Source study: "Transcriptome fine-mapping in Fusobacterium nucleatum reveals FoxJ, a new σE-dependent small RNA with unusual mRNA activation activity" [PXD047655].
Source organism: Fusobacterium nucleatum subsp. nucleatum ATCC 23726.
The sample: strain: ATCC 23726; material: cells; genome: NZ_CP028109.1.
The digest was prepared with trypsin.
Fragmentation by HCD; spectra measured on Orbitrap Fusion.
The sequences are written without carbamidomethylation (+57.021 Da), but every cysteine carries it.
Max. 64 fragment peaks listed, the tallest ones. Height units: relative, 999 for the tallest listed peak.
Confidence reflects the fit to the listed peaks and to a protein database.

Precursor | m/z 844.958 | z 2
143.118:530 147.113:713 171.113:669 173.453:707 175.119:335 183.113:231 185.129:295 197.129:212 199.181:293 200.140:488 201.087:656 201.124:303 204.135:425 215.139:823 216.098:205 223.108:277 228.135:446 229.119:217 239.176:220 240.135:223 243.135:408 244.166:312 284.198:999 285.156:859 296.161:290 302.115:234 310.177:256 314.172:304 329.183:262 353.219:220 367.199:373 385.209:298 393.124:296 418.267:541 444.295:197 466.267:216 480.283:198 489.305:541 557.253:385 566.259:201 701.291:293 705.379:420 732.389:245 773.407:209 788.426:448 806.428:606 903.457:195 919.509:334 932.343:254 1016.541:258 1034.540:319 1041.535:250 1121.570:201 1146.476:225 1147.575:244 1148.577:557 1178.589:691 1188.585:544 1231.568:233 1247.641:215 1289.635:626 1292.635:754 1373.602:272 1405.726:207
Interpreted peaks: 147.113 -> y1; 418.267 -> y4; 489.305 -> y5; 705.379 -> y7; 806.428 -> y8; 919.509 -> y9; 1034.540 -> y10; 1121.570 -> y11; 1178.589 -> y12; 1292.635 -> y13; 1405.726 -> y14; 171.113 -> b2; 284.198 -> b3; 143.118 -> a2; 285.156 -> int(ING)
Sequence: LGIINGSDITSEAGLTK (0.99)
Elemental formula: C72H125N19O27 | Theoretical neutral mass: 1687.8992 Da | Measured neutral mass: 1687.901 Da